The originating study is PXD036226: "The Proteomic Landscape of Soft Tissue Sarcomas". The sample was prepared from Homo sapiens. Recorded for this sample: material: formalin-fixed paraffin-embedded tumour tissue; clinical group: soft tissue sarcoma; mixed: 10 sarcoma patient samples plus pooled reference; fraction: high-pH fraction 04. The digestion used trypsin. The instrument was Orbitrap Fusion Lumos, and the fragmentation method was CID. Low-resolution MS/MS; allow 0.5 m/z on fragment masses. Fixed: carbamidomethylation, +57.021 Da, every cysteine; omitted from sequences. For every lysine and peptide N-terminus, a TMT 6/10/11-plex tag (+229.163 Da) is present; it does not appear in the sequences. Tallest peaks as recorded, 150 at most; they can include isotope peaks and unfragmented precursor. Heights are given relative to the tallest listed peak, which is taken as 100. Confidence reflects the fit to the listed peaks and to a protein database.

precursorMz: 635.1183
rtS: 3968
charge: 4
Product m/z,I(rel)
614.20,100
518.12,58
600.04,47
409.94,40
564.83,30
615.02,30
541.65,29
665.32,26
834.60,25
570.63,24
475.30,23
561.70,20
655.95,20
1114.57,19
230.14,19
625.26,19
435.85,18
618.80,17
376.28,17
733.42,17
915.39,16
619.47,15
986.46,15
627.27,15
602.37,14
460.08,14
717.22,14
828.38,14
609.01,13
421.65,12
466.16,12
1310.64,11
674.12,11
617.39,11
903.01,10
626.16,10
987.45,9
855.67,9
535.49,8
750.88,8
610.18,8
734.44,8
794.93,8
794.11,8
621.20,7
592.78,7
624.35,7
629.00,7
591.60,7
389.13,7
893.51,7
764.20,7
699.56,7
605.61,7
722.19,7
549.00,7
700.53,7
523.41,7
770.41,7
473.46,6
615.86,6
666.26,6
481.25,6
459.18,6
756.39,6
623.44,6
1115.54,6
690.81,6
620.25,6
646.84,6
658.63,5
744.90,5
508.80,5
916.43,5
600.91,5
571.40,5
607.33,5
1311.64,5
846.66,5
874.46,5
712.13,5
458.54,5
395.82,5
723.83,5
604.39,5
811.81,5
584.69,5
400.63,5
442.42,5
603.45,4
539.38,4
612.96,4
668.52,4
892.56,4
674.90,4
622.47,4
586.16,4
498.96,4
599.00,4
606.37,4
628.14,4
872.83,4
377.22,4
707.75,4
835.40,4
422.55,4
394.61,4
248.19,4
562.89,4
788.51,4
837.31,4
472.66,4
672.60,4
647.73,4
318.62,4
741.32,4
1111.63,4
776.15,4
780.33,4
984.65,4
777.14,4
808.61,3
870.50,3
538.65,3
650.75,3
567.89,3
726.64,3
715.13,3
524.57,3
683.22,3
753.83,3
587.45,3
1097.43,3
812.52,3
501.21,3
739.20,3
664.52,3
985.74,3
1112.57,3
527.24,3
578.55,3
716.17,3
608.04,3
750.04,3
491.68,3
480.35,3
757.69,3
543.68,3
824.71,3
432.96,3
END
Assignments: 389.13 [y3 +TLR]; 665.32 [y5 +FE]; 828.38 [y6 +Y]; 915.39 [y7 +S]; 986.46 [y8 +A]; 1114.57 [y9 +Q]; 1310.64 [y11 +PV]; 655.95 [y11 2+]; 834.60 [y12 2+ +K]; 903.01 [y13 2+ +H]; 602.37 [y13 3+]; 733.42 [b4]; 870.50 [b5 +H]; 435.85 [b5 2+]; 614.20 [b6 2+ +K]; 475.30 [b8 3+ +PV]; 541.65 [b10 3+ +QA]; 855.67 [b11 2+ +S]; 625.26 [b12 3+ +Y]; 674.12 [b13 3+ +F]; 717.22 [b14 3+ +E]; 518.12 [y4 or b9 3+]; 666.26 [y5 isotope]; 734.44 [b4 isotope]; 916.43 [y7 isotope]; 987.45 [y8 isotope]; 1115.54 [y9 isotope]; 1311.64 [y11 isotope]
Best candidate: VLQYHKPVQASYFETLR
Match confidence: confident, 99%
Also possible: none found
Intensity explained: 38% | Backbone bonds with an ion: 10 of 16 | Protein's organism: Homo sapiens | Neutral mass: 2536.444 Da | Stretches of unproven order: V1-Y4, P7-V8, T15-R17